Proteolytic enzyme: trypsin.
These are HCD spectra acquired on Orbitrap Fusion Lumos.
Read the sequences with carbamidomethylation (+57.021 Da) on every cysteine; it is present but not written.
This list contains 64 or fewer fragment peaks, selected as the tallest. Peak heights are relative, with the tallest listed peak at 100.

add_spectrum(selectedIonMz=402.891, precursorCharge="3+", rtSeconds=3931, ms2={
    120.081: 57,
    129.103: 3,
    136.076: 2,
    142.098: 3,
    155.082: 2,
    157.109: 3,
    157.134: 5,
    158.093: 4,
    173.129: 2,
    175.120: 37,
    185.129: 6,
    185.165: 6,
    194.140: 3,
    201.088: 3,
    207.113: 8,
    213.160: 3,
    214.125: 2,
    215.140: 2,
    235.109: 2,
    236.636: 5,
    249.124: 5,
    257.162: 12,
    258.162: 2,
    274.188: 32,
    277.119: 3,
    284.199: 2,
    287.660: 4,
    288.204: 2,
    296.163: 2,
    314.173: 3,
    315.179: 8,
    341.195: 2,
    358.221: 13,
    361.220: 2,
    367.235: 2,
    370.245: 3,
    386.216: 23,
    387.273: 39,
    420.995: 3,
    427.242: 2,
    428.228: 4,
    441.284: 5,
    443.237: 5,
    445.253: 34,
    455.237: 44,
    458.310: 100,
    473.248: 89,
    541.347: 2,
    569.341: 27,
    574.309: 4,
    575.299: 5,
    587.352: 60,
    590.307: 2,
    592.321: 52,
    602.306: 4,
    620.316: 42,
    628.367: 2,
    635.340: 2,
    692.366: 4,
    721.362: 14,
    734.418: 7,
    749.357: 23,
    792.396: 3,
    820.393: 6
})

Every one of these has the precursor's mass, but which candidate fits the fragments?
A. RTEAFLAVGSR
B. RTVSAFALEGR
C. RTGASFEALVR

Best fit: C

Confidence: confident, 99%
Fragment matches: 458.310 is y4, 473.248 is b5, 587.352 is y5, 120.081 is immonium F, 592.321 is a6, 455.237 is b5-18, 620.316 is b6, 387.273 is y3, 175.120 is y1, 445.253 is a5, 274.188 is y2, 569.341 is y5-18, 749.357 is b7, 386.216 is b4, 721.362 is a7, 358.221 is a4, 257.162 is y2-17, 207.113 is int(SF-28), 315.179 is b3, 734.418 is y6, 185.129 is int(AL), 820.393 is b8, 185.165 is int(LV-28), 249.124 is int(FE-28), 157.134 is int(AL-28), 441.284 is y4-17, 158.093 is b3^2, 602.306 is b6-18, 277.119 is int(FE), 201.088 is int(EA), 370.245 is y3-17, 213.160 is int(LV), 194.140 is y3^2, 314.173 is int(EAL), 157.109 is y1-18, 296.163 is int(EAL-18), 235.109 is int(SF), 284.199 is int(ALV)